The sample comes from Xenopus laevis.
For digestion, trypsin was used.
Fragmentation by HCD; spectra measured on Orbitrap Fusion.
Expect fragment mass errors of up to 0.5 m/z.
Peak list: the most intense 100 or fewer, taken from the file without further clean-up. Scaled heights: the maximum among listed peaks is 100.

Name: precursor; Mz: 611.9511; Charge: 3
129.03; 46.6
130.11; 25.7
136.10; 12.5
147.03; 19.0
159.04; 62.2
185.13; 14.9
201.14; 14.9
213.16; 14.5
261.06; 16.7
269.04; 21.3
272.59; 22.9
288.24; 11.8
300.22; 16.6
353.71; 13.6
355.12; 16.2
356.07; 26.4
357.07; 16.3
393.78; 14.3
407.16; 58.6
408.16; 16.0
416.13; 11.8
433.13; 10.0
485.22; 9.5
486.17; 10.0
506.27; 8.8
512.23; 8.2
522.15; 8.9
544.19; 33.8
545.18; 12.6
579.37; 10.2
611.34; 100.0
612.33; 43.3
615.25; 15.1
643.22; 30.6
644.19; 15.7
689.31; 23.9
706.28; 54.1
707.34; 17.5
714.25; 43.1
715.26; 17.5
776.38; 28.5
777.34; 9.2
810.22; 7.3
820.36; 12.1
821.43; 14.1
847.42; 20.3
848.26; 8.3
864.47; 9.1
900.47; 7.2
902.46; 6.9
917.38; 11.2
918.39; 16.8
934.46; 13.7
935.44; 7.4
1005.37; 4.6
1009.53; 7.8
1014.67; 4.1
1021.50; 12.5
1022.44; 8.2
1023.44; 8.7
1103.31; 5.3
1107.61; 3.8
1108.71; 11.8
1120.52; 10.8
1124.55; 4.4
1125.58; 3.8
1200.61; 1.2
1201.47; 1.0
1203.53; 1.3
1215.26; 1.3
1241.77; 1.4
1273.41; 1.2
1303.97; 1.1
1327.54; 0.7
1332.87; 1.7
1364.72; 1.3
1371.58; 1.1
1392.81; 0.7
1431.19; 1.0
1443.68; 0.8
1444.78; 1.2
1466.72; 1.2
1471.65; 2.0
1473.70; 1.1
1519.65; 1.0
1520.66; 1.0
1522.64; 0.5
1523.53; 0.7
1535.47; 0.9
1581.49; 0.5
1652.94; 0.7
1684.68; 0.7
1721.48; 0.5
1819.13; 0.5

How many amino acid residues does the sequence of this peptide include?
Peptide length = 15 residues.

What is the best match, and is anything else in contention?
HMFQVAWNNPSDPYK
Match probability: 0.99

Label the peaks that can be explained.
129.03 y1-H2O, 136.10 Imm-Y, 147.03 y1, 159.04 Imm-W, 269.04 b2, 272.59 b4(2+), 353.71 y6(2+), 407.16 y3, 408.16 y3+i, 416.13 b3, 522.15 y4, 544.19 b4, 545.18 b4+i, 615.25 a5, 643.22 b5, 644.19 b5+i, 706.28 y6, 707.34 y6+i, 714.25 b6 or b12(2+), 820.36 y7, 900.47 b7, 917.38 y8-NH3, 934.46 y8, 935.44 y8+i, 1120.52 y9

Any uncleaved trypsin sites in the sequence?
There are none.

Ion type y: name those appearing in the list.
y1, y3, y4, y6, y7, y8 and y9.